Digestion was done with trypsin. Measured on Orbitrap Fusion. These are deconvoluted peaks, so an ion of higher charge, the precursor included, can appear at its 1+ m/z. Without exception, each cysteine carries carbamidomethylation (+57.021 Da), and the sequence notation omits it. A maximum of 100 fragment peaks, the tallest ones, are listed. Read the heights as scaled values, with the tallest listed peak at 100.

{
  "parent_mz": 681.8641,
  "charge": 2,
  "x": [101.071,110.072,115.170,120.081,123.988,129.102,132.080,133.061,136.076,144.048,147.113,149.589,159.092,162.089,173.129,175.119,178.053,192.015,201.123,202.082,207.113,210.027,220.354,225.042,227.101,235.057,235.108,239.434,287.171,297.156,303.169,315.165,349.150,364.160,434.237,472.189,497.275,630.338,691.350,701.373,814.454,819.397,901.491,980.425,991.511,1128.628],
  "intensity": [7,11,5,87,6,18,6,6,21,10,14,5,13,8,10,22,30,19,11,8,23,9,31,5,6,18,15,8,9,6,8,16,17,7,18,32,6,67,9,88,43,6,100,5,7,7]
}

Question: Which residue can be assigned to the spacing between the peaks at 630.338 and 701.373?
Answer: Gap 71.035: alanine (A), residue mass 71.037.

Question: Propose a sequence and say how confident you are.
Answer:
* FSGGLSIAPMNLR (0.99)

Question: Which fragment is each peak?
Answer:
175.12	y(1) +R
630.34	y(5)
701.37	y(6) +A
814.45	y(7) +I
901.49	y(8) +S
1128.63	y(11) +GGL
235.11	b(2) +FS
349.15	b(4) +GG
207.11	a(2)
173.13	int(LS-CO)
201.12	int(LS)
202.08	int(SGG)
315.17	int(SGGL)
120.08	imm F

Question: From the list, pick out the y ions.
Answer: y1, y5, y6, y7, y8 and y11.